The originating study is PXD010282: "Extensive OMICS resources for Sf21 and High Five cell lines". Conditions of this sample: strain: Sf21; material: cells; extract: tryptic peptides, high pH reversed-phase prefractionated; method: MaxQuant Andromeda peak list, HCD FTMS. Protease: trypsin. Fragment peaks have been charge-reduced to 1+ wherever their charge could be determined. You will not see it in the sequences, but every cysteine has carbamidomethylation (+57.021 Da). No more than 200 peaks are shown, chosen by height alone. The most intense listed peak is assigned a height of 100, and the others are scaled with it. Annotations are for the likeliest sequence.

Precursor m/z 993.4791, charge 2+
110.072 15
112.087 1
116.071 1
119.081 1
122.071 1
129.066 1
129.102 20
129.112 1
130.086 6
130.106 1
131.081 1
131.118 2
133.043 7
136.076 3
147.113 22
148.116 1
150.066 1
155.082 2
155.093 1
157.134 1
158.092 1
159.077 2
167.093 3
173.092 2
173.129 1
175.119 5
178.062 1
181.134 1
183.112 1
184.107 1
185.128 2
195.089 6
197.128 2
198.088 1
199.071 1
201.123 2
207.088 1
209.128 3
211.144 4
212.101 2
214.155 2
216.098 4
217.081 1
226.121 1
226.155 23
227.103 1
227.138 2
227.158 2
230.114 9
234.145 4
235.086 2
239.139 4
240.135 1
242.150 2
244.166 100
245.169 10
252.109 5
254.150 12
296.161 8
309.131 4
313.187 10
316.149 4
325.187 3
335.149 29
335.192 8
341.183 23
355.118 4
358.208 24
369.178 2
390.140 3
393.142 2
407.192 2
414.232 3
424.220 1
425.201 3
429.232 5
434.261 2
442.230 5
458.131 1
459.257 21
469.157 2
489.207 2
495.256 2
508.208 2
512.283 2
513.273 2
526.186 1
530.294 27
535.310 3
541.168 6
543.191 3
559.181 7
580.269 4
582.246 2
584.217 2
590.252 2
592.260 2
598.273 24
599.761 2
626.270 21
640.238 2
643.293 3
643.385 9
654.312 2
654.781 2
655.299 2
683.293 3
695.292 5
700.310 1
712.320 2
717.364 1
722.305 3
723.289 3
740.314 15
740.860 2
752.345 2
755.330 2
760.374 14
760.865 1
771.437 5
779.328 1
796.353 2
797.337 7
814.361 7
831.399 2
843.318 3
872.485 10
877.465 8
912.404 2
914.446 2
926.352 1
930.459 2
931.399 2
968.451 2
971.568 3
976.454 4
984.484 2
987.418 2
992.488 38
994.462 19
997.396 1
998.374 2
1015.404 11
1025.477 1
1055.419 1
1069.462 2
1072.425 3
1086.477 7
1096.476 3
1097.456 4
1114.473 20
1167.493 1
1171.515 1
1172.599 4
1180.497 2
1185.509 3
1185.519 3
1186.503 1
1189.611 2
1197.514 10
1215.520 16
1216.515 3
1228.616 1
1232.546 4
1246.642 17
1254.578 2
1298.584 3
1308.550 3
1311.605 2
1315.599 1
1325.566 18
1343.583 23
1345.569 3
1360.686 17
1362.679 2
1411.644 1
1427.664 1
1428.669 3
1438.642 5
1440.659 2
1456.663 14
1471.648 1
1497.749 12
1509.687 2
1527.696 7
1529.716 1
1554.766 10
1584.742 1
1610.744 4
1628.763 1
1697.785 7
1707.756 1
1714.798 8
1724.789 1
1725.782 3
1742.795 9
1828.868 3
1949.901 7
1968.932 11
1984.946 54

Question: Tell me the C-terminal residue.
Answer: That is lysine (K).

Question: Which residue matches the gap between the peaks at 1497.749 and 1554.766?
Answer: Measured gap 57.017 versus residue mass 57.021: a match to glycine (G).

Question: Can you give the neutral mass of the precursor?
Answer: The m/z less the proton mass (1.00728), all multiplied by 2, is 1984.944 Da.

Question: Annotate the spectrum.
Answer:
mz,ion
147.113,y1
244.166,y2
358.208,y3
459.257,y4
530.294,y5
771.437,y7
872.485,y8
1189.611,y10
1246.642,y11
1360.686,y12
1497.749,y13
1554.766,y14
1714.798,y15
914.446,y16 2+
159.077,b2
489.207,b5
626.270,b6
740.314,b7
797.337,b8
1015.404,b9
508.208,b9 2+
1114.473,b10
1215.520,b11
1343.583,b12
1456.663,b13
1527.696,b14
1742.795,b16
129.102,y1-H2O
130.086,y1-NH3
226.155,y2-H2O
227.138,y2-NH3
341.183,y3-NH3
442.230,y4-NH3
512.283,y5-H2O
1172.599,y10-NH3
740.860,y13-NH3 2+
1697.785,y15-NH3
254.150,b3-H2O
722.305,b7-H2O
723.289,b7-NH3
779.328,b8-H2O
997.396,b9-H2O
998.374,b9-NH3
1097.456,b10-NH3
1197.514,b11-H2O
1325.566,b12-H2O
1438.642,b13-H2O
1509.687,b14-H2O
1610.744,b15-H2O
1724.789,b16-H2O
131.081,a2
598.273,a6
712.320,a7
1086.477,a10
1428.669,a13
155.082,int. AT-H2O
157.134,int. IA-CO
167.093,int. GH-CO
173.092,int. AT
173.129,int. VT-CO
183.112,int. VT-H2O
184.107,int. NP-CO
185.128,int. IA
195.089,int. GH
198.088,int. TN-H2O
201.123,int. VT
212.101,int. NP
214.155,int. QI-CO
216.098,int. TN
230.114,int. TQ
242.150,int. QI
252.109,int. HN
309.131,int. GHN
313.187,int. QIA
355.118,int. CGH
390.140,int. NGW(+31.99)
414.232,int. TQIA
110.072,H immonium
133.043,C(cam) immonium
130.106,y1-H2O 13C
148.116,y1 13C
227.158,y2-H2O 13C
245.169,y2 13C
1216.515,b11 13C

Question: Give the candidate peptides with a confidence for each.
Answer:
1. GTLCGHNGW(+31.99)VTQIATNPK - very likely, 90%

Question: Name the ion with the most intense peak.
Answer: m/z 244.166 is due to y2, that is, the last 2 residues (PK), charge 1+.

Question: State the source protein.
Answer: Small ribosomal subunit protein RACK1 (LOC118272196, A0A2H1WAA4, Spodoptera frugiperda), residues 9 to 26.

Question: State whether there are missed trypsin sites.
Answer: Count: 0.